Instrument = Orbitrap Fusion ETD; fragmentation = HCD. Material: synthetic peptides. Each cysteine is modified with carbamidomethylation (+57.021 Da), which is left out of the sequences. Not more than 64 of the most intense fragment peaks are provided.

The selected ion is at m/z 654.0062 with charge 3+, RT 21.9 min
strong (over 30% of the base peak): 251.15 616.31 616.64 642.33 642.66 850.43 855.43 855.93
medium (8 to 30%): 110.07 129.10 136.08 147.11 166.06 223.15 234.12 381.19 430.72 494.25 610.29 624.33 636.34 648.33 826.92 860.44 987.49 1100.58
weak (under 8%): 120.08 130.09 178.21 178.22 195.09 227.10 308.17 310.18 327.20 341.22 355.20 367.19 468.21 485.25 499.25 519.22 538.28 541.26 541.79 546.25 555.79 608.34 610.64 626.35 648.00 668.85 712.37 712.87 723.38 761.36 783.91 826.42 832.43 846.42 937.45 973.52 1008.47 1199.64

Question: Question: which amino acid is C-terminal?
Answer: Lysine, K.

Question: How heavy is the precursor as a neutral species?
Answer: Taking the proton mass 1.00728 off the m/z and then multiplying by 3 gives 1958.997 Da.

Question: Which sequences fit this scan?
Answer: LHGSAASHVLHPESGLGYK
Chance of being right: 99%

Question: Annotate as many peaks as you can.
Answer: 147.11 y1, 310.18 y2, 367.19 y3, 850.43 y8, 987.49 y9, 494.25 y9++, 1100.58 y10, 1199.64 y11, 826.92 y16++, 855.43 y17++, 616.31 y18+++, 251.15 b2, 308.17 b3, 761.36 b8, 381.19 b8++, 860.44 b9, 430.72 b9++, 973.52 b10, 555.79 b11++, 668.85 b13++, 129.10 y1-H2O, 130.09 y1-NH3, 832.43 y8-H2O, 485.25 y9-H2O++, 541.79 y10-H2O++, 846.42 y17-H2O++, 223.15 a2, 648.00 p-H2O+++, 648.33 p-NH3+++, 195.09 internal HG, 227.10 internal PE, 541.26 internal PESGLG, 110.07 H immonium, 136.08 Y immonium, 616.64 y18+++ isotope, 855.93 y17++ isotope